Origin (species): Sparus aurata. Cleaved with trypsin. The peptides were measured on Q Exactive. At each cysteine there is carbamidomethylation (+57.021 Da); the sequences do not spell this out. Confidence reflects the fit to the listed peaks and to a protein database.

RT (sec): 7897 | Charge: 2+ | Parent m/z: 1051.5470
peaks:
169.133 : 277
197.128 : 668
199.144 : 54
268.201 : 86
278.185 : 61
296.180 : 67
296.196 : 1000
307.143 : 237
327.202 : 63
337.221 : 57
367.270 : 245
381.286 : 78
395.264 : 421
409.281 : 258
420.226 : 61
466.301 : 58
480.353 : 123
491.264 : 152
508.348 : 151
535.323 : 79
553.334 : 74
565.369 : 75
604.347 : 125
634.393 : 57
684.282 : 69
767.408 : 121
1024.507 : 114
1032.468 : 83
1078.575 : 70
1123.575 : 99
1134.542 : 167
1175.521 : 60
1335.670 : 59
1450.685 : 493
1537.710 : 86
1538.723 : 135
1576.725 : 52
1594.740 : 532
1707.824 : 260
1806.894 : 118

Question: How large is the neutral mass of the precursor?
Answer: Take the m/z, subtract 1.00728, multiply what remains by 2, and you get 2101.079 Da.

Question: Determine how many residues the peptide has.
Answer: The peptide is 19 residues long.

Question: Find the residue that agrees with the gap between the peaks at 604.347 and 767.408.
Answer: gap=163.061; residue=tyrosine (Y); residue mass=163.063

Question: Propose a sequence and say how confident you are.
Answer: VPVVLGSPDDVQEYLAICK (confident)

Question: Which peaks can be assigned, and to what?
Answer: 169.133 [a2], 197.128 [b2], 199.144 [internal VV], 268.201 [a3], 278.185 [b3-18], 296.196 [b3], 307.143 [y2], 367.270 [a4], 395.264 [b4], 409.281 [internal PVVL], 420.226 [y3], 466.301 [internal PVVLG], 480.353 [a5], 491.264 [y4], 508.348 [b5], 553.334 [internal PVVLGS], 565.369 [b6], 604.347 [y5], 634.393 [b7-18], 684.282 [internal PDDVQE], 767.408 [y6], 1024.507 [y8], 1078.575 [b11], 1123.575 [y9], 1335.670 [b13], 1450.685 [y12], 1537.710 [y13], 1538.723 [y13 isotope], 1576.725 [y14-18], 1594.740 [y14], 1707.824 [y15], 1806.894 [y16]